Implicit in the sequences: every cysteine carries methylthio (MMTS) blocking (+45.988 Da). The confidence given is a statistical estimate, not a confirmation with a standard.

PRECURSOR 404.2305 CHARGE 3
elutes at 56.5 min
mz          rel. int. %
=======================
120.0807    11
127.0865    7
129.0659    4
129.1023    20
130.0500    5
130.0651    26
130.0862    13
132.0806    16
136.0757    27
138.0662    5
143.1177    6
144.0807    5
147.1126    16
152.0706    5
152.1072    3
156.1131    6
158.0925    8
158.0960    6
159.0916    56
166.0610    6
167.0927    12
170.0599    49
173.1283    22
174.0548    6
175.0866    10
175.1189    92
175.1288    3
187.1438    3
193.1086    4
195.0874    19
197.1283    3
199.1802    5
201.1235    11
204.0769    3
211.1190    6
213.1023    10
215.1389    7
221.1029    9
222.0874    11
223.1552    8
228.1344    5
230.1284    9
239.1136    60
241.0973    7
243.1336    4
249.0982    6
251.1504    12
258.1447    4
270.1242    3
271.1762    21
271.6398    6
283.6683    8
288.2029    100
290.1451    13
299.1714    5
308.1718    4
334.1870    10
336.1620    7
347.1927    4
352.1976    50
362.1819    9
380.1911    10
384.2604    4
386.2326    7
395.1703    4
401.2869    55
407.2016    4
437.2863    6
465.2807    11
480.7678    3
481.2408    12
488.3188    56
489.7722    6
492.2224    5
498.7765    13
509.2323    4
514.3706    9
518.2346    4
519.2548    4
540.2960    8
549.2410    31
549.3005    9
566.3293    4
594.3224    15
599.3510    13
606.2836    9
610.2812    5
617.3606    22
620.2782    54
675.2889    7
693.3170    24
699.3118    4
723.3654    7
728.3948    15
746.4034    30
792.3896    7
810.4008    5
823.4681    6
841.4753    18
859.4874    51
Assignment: LTHLEESIIR (high, 99%)
PTMs: none | Calculated monoisotopic mass: 1209.6717 Da | Error: -1.7 ppm | Explained intensity: 56% | Cleavages seen: 9 of 9 | Stretches of unproven order: none
Annotation: {"158.0925": "y1-NH3", "173.1283": "internal SI-CO", "175.1189": "y1", "187.1438": "a2", "197.1283": "b2-H2O", "201.1235": "internal SI", "211.1190": "internal TH-CO", "215.1389": "b2", "221.1029": "internal TH-H2O", "223.1552": "internal HL-CO", "239.1136": "internal TH", "243.1336": "internal LE", "251.1504": "internal HL", "271.1762": "y2-NH3", "288.2029": "y2", "334.1870": "b3-H2O", "352.1976": "b3", "362.1819": "internal HLE-H2O", "380.1911": "internal HLE", "384.2604": "y3-NH3", "401.2869": "y3", "437.2863": "a4", "465.2807": "b4", "481.2408": "internal THLE", "488.3188": "y4", "489.7722": "y8-H2O^2", "498.7765": "y8^2", "509.2323": "internal HLEE", "540.2960": "y9-H2O^2", "549.3005": "y9^2", "566.3293": "a5", "594.3224": "b5", "599.3510": "y5-H2O", "617.3606": "y5", "723.3654": "b6", "728.3948": "y6-H2O", "746.4034": "y6", "792.3896": "b7-H2O", "810.4008": "b7", "841.4753": "y7-H2O", "859.4874": "y7"}

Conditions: organism=Marchantia polymorpha. Peptides were generated by digestion with trypsin. Fragmentation was carried out by HCD, with Orbitrap Exploris 480 as the instrument.